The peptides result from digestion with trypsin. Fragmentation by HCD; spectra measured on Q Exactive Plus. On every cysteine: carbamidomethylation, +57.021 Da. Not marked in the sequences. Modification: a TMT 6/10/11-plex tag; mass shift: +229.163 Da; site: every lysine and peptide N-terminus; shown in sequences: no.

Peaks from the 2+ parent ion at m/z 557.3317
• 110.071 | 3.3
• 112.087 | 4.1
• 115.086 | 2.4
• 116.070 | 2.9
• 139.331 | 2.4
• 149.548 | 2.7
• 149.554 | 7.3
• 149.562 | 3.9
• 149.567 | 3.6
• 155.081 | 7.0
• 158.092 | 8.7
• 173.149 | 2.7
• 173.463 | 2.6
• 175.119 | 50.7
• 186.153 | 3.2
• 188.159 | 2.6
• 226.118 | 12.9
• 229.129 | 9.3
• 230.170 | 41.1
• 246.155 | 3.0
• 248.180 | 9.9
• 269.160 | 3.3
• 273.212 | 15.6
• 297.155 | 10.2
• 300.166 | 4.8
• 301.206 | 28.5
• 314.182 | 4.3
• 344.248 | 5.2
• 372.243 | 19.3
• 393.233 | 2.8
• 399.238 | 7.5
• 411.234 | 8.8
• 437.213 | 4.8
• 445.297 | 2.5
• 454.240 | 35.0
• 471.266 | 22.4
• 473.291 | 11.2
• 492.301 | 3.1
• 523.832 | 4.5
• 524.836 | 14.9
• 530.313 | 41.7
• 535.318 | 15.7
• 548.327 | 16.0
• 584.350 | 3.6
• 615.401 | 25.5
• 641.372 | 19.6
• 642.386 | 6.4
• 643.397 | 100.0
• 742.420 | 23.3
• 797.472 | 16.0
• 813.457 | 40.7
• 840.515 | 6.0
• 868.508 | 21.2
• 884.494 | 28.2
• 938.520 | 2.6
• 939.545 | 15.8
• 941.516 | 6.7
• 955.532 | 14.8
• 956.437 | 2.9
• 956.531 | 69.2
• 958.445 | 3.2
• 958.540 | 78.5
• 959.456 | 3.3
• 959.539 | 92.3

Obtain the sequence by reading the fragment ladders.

At charge 2+, a precursor m/z of 557.3317 gives a neutral mass of 1112.649 Da.

y series, C-terminal residue first, counted from water plus a proton (19.018):
y1 175.119: +156.101 = R
y2 246.155: +71.036 = A
y? 471.266: +225.111 = maybe P + Q; order not shown
y? 584.350: +113.084 = L/I
y? 641.372: +57.022 = G
y? 742.420: +101.048 = T
y? 813.457: +71.037 = A
Spacing between the final y ion and MH+: 300.20 = A with the terminal +229.16

b series, N-terminal end first, starting from the mass of a proton (1.007):
b1 301.206: +300.199 = A with the terminal +229.16
b2 372.243: +71.037 = A
b3 473.291: +101.048 = T
b4 530.313: +57.022 = G
b5 643.397: +113.084 = L/I
b7 797.472: +154.075 = maybe G + P; order not shown
b8 868.508: +71.036 = A
b9 939.545: +71.037 = A
Subtracting water and the last b ion from MH+: 156.10 = R

Putting the steps together: AATGL{154.075}AAR. This is not a full sequence. L is written for L/I.

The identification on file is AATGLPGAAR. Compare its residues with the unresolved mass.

154.075 Da is PG, whose residues add up to 154.074.
Peptide mass: 1112.650 Da (calculated).

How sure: confident
Fragment matches: 112.087 [imm R-NH3], 155.081 [int. PG], 158.092 [y1-NH3], 175.119 [y1], 226.118 [int. PGA], 229.129 [y2-NH3], 230.170 [intact tag], 246.155 [y2], 273.212 [a1], 297.155 [int. PGAA], 300.166 [y3-NH3], 301.206 [b1], 344.248 [a2], 372.243 [b2], 445.297 [a3], 454.240 [y5-NH3], 471.266 [y5], 473.291 [b3], 530.313 [b4], 548.327 [precursor-H2O++], 584.350 [y6], 615.401 [a5], 641.372 [y7], 643.397 [b5], 742.420 [y8], 797.472 [b7], 813.457 [y9], 840.515 [a8], 868.508 [b8], 939.545 [b9]